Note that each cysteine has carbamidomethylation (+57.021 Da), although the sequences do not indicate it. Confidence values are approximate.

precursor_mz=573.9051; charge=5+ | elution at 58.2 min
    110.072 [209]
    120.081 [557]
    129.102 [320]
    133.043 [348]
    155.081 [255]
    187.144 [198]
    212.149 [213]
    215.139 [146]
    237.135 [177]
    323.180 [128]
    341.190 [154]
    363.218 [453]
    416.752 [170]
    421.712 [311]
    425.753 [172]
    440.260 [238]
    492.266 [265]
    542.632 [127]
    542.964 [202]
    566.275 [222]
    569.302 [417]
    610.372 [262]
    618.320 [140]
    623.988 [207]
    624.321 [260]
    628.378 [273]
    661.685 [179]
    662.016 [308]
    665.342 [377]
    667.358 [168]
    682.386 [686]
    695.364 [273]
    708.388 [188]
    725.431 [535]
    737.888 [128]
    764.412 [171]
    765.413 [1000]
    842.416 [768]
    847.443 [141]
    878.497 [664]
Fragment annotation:
immonium H 110.072
immonium F 120.081
y1-H2O+ 129.102
y7++ 363.218
y14+++ 542.632
y14+++ isotope 542.964
b5-H2O+ 566.275
y16+++ 623.988
y16+++ isotope 624.321
y6+ 628.378
y17+++ 661.685
y17+++ isotope 662.016
b6-H2O+ 665.342
y18+++ 695.364
y7+ 725.431
b7-H2O+ 764.412
Rank 1: EAFVHVVTLEDMREIEKNPPAQGKK (highly likely, 90%)
PTMs: none
Share of listed intensity explained: 39%
Protein match: RNA-binding protein 12 (RBM12, Q9NTZ6)
Protein positions: 613-637
Species: Homo sapiens
Order not fixed by the main ion series: E1-V7, E10-D11, M12-N18, P20-K25

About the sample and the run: Species: Homo sapiens. Recorded for this sample: extract: whole proteome; method: triplex SILAC (light/medium/heavy), basic reversed-phase fractionation, Q Exactive; silac mix: light DMSO, medium lenalidomide 1 uM, heavy lenalidomide 10 uM; fraction: 07. Protease used: trypsin. How were the ions fragmented? By HCD.